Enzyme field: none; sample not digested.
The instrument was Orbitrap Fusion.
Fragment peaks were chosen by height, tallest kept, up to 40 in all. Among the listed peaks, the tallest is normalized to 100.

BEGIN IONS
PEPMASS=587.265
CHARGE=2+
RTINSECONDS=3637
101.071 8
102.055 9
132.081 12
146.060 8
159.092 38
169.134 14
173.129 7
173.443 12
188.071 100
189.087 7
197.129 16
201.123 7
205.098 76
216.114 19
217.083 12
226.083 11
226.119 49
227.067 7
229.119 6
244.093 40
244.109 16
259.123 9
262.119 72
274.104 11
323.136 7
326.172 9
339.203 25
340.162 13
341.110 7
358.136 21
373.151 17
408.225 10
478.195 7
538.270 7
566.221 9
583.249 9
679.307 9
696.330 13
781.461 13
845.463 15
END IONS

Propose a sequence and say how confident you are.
{"NENPQLSEGW": "near certain, 99%"}

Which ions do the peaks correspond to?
[(205.098, "y1 +W"), (262.119, "y2 +G"), (478.195, "y4 +SE"), (244.093, "b2 +NE"), (358.136, "b3 +N"), (583.249, "b5 +PQ"), (696.330, "b6 +L"), (244.109, "y2-H2O"), (373.151, "y3-H2O"), (226.083, "b2-H2O"), (227.067, "b2-NH3"), (341.110, "b3-NH3"), (566.221, "b5-NH3"), (679.307, "b6-NH3"), (173.129, "int. LS-CO"), (189.087, "int. SE-CO"), (201.123, "int. LS"), (217.083, "int. SE"), (226.119, "int. PQ"), (274.104, "int. SEG"), (339.203, "int. PQL"), (340.162, "int. NPQ"), (101.071, "imm. Q"), (102.055, "imm. E"), (159.092, "imm. W")]

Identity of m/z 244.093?
m/z 244.093 is labelled b2, which refers to the first 2 residues (NE), charge 1+.

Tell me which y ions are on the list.
y1, y2 and y4.

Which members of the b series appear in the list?
b2, b3, b5 and b6.

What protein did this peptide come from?
Zinc finger CCHC domain-containing protein 8 (ZCCHC8, Q6NZY4), residues 189 to 198.